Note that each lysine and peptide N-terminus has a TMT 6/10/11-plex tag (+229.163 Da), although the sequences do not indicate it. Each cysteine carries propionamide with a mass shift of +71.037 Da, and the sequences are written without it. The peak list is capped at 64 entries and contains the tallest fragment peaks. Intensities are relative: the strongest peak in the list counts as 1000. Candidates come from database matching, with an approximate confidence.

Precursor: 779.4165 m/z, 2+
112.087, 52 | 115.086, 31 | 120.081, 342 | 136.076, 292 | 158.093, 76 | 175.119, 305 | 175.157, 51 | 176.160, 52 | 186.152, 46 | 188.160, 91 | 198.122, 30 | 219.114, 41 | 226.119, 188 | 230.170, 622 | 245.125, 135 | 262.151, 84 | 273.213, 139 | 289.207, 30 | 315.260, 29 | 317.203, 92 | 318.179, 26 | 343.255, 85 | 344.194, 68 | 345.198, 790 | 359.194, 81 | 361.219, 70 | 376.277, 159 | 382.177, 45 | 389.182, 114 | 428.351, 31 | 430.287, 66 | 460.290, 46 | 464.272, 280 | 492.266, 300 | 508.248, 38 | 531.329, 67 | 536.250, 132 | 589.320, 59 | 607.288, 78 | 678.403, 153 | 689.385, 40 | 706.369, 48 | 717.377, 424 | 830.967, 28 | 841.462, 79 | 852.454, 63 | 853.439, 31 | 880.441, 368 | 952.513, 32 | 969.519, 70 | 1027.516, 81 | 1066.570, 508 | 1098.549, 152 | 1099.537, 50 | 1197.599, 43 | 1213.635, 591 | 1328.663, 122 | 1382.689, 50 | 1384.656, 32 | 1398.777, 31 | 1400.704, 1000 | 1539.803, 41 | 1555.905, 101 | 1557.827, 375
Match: DFPQYFAVVSR, 0.99
Theoretical neutral mass: 1556.8190 Da | Share of listed intensity explained: 73% | Cleavages seen: 10 of 10 | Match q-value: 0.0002 | Neutral mass: 1556.818 Da | Residues the ladder does not order: none
Ion assignments:
| m/z | ion |
|---|---|
| 175.12 | y1 |
| 262.15 | y2 |
| 361.22 | y3 |
| 460.29 | y4 |
| 531.33 | y5 |
| 678.40 | y6 |
| 841.46 | y7 |
| 969.52 | y8 |
| 1066.57 | y9 |
| 1213.64 | y10 |
| 345.20 | b1 |
| 492.27 | b2 |
| 589.32 | b3 |
| 717.38 | b4 |
| 880.44 | b5 |
| 1027.52 | b6 |
| 1098.55 | b7 |
| 158.09 | y1-NH3 |
| 245.13 | y2-NH3 |
| 344.19 | y3-NH3 |
| 317.20 | a1 |
| 464.27 | a2 |
| 689.39 | a4 |
| 1557.83 | p |
| 198.12 | internal PQ-CO |
| 219.11 | internal FA |
| 226.12 | internal PQ |
| 382.18 | internal YFA |
| 389.18 | internal PQY |
| 536.25 | internal FPQY |
| 607.29 | internal PQYFA |
| 112.09 | imm. R-NH3 |
| 120.08 | imm. F |
| 136.08 | imm. Y |
| 230.17 | whole tag |

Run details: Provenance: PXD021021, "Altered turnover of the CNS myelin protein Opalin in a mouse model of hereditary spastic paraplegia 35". organism=Mus musculus. Experimental condition: material: brain myelin; mixed conditions: wild type and FA2H knockout at 6, 13 and 17 months. The proteins underwent trypsin digestion. The instrument was LTQ Orbitrap Velos. Fragment m/z values are singly charged equivalents where a charge could be assigned, and as recorded otherwise.